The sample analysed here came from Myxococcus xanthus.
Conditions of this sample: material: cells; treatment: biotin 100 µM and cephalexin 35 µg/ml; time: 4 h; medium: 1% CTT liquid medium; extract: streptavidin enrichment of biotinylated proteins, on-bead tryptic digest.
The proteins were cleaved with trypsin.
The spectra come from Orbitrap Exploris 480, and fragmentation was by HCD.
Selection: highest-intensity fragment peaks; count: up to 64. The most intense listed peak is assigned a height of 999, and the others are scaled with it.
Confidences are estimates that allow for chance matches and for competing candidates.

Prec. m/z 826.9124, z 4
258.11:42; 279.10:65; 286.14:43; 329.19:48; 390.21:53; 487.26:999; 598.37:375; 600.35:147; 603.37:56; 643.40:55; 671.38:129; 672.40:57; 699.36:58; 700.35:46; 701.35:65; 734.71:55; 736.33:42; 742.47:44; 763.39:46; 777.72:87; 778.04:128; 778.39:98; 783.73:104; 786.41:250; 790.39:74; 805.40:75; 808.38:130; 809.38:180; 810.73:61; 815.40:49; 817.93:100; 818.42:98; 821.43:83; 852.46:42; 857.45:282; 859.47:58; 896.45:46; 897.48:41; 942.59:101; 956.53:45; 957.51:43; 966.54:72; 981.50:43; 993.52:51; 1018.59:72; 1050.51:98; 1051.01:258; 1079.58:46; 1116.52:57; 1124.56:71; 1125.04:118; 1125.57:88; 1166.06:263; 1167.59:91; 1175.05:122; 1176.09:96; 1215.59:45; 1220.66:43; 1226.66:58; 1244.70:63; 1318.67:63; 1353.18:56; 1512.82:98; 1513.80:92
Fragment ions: 390.21 = y4, 487.26 = y5 +P, 600.35 = y6 +I, 671.38 = y7 +A, 786.41 = y8 +D, 857.45 = y9 +A, 956.53 = y10 +V, 329.19 = b3 +TLN, 700.35 = b13++, 1051.01 = b19++, 1124.56 = b20++ +F, 1175.05 = b21++ +T, 1353.18 = b25++, 981.50 = b9-NH3, 1167.59 = b11-NH3, 1166.06 = b21-H2O++, 1215.59 = b22-H2O++, 286.14 = VAD internal
Leading candidate: TLNALRVDDEGNTIKDETDFTVADAIPGSAR
Assignment confidence: very likely
Mods: none
Calculated mass: 3303.6219 Da
Matched intensity: 45%
Bond coverage: 11 of 30
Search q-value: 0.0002
Observed mass: 3303.620 Da
Residues whose order the peaks leave open: T1-N3, A4-T13, I14-D19, G28-R31